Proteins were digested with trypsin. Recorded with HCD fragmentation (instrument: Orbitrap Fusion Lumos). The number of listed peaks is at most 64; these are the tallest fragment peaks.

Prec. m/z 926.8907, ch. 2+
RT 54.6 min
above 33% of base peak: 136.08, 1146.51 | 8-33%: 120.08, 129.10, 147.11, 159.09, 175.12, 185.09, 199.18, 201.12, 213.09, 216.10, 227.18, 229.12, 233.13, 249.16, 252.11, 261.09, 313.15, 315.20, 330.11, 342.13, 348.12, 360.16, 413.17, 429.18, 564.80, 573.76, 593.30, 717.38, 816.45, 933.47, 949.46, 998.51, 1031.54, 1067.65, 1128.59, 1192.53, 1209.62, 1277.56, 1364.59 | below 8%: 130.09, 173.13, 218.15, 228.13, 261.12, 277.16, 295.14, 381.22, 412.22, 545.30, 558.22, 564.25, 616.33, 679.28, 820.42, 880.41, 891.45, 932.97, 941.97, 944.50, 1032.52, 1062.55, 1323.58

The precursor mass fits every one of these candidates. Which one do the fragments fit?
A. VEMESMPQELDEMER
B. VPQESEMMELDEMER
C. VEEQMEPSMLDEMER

A fits best. The number of matched b and y ions is 9 for A, 3 for B and 4 for C.

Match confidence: near certain, 99%
What each peak is:
mz,ion
175.12,y1
201.12,a2
229.12,b2
330.11,int. MES-H2O
348.12,int. MES
360.16,b3
558.22,b5-H2O
564.25,y4
573.76,y9²⁺
679.28,y5
1146.51,y9
1277.56,y10
1364.59,y11